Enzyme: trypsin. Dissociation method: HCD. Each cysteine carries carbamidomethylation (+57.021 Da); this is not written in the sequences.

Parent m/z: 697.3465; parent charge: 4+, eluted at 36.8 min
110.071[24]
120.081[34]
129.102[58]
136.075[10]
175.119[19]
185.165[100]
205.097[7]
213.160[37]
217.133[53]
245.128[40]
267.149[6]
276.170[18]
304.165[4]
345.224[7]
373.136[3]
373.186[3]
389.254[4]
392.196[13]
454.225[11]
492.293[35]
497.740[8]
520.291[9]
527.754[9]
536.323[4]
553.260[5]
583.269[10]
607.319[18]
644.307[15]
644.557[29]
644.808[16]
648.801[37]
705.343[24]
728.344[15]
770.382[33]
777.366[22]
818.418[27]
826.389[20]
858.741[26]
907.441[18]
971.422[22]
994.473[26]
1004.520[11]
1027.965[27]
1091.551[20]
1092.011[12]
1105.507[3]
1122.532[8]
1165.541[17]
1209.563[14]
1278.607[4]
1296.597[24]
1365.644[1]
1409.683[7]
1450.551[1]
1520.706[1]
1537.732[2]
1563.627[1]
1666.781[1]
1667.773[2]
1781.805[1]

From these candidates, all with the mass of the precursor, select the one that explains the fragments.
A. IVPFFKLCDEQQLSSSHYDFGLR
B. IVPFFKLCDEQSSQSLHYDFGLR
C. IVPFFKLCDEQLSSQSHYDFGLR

Final answer: C, IVPFFKLCDEQLSSQSHYDFGLR. Number of matched b and y ions: 24 for A, 22 for B and 28 for C.

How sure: firm
Matched peaks:
110.071	imm(H)
120.081	imm(F)
136.075	imm(Y)
175.119	y1
185.165	a2
205.097	int FG
213.160	b2
217.133	int PF-CO
245.128	int PF
276.170	int FK
304.165	y5++
345.224	y3
373.136	int DEQ
389.254	int FKL
392.196	int PFF
454.225	y7++
492.293	y4
497.740	y8++
520.291	int PFFK
536.323	int FFKL
553.260	y9-NH3++
607.319	y5
644.307	y21++++
644.557	y21++++ isotope
644.808	y21++++ 2nd isotope
648.801	y11++
705.343	y12++
728.344	y18+++
770.382	y6
777.366	y19+++
826.389	y20+++
858.741	y21+++
907.441	y7
971.422	y16++
994.473	y8
1027.965	y17++
1092.011	y18++
1105.507	y9-NH3
1122.532	y9
1165.541	y19++
1209.563	y10
1296.597	y11
1409.683	y12
1520.706	y13-NH3
1537.732	y13
1666.781	y14
1667.773	y14 isotope
1781.805	y15